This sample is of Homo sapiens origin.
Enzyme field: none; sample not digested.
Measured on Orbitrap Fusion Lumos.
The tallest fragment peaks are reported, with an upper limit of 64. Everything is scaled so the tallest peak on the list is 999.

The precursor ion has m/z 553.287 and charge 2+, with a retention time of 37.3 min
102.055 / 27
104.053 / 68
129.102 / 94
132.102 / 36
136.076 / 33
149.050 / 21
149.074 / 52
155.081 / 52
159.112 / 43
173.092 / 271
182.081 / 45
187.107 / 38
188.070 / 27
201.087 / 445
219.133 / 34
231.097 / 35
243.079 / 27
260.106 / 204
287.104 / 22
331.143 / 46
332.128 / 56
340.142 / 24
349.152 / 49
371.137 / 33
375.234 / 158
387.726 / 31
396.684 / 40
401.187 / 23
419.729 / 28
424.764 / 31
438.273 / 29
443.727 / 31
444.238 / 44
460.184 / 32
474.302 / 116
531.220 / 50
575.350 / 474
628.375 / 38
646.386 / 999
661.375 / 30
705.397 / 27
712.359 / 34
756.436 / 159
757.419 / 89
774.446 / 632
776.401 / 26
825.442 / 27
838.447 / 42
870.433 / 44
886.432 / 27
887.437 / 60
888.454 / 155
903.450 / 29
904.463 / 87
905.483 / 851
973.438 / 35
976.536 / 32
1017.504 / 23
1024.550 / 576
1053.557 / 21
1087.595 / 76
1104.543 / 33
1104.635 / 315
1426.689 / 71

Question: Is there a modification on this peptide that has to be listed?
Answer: Negative.

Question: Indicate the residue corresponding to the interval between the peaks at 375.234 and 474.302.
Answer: Taking the difference yields 99.068, in agreement with valine (V), residue mass 99.068.

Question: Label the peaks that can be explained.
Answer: E immonium = 102.055, M immonium = 104.053, y1+ = 132.102, a2+ = 173.092, b2+ = 201.087, y2+ = 219.133, int MQ = 260.106, int MQA = 331.143, b3+ = 332.128, y3+ = 375.234, y7++ = 387.726, y8-H2O++ = 444.238, b4+ = 460.184, y4+ = 474.302, b5+ = 531.220, y5+ = 575.350, y6-H2O+ = 628.375, y6+ = 646.386, y7-H2O+ = 756.436, y7-NH3+ = 757.419, y7+ = 774.446, b8+ = 887.437, y8-NH3+ = 888.454, y8+ = 905.483, y9-NH3+ = 1017.504

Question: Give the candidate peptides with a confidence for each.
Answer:
- AEMQATVRSL: 0.99

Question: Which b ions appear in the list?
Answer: b2, b3, b4, b5 and b8.

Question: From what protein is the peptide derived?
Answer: Centrosomal protein of 83 kDa (CEP83, Q9Y592), residues 257 to 266.

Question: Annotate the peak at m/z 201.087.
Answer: The ion observed at m/z 201.087 is b2+. It represents the first 2 residues (AE), charge 1+.